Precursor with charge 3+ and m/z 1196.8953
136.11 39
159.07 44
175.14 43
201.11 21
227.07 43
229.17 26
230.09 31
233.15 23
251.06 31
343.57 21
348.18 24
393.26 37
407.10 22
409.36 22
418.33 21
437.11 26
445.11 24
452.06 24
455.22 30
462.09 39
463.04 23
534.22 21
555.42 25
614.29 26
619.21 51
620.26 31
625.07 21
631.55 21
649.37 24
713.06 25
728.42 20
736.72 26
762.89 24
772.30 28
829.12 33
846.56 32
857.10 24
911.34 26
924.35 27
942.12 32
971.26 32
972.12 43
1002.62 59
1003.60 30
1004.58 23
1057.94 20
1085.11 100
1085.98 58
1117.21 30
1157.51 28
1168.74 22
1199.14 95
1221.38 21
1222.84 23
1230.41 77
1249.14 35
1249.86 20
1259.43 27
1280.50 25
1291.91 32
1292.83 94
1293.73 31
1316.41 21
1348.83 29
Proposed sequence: no reliable match

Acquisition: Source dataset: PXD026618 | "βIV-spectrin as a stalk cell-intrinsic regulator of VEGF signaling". Origin (species): Mus musculus. Experimental condition: material: endothelial cells. For these measurements the instrument was Orbitrap Fusion Lumos. Low-resolution MS/MS; allow 0.5 m/z on fragment masses.